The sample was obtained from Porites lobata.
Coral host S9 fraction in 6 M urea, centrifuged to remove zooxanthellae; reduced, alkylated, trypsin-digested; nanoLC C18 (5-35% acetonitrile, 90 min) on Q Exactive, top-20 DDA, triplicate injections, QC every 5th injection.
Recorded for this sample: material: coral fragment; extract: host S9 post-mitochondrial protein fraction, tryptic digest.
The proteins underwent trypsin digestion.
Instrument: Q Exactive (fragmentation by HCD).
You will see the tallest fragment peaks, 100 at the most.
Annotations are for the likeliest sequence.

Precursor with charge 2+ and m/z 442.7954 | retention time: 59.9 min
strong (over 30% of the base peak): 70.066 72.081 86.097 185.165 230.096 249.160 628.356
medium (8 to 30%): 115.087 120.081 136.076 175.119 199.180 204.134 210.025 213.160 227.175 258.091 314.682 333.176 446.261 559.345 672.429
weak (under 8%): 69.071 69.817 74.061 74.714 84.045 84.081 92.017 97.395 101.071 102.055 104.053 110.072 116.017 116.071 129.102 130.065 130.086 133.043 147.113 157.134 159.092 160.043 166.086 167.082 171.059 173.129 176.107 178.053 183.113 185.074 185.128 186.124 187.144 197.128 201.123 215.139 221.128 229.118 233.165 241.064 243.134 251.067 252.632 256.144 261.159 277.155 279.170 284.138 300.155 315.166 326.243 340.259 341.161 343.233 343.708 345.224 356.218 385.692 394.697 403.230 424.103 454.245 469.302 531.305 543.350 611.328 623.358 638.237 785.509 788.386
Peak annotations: 147.11 [y1 +K], 204.13 [y2 +G], 333.18 [y3 +E], 446.26 [y4 +L], 559.35 [y5 +L], 672.43 [y6 +L], 785.51 [y7 +I], 213.16 [b2 +VI], 326.24 [b3 +L], 129.10 [y1-H2O], 130.09 [y1-NH3], 186.12 [y2-H2O], 315.17 [y3-H2O], 185.17 [a2], 199.18 [int(IL-CO)], 215.14 [int(LE-CO)], 227.18 [int(IL)], 243.13 [int(LE)], 300.16 [int(LEG)], 340.26 [int(ILL)], 356.22 [int(LLE)], 469.30 [int(LLLE)], 72.08 [imm V], 84.05 [imm E-H2O], 84.08 [imm K-NH3], 86.10 [imm L/I], 102.06 [imm E]
Candidate: VILLLEGK
ID confidence: 0.99
Next best: none found
Modifications: none
Molecular formula: C42H77N9O11
Calculated mass: 883.5743 Da
Precursor error: +2.3 ppm
Cleavages seen: 7 of 7
From protein: 3'(2'),5'-bisphosphate nucleotidase 1 (PLOB_00047622, A0ABN8PUG2)
Protein positions: 229-236
Order not shown by the fragments: none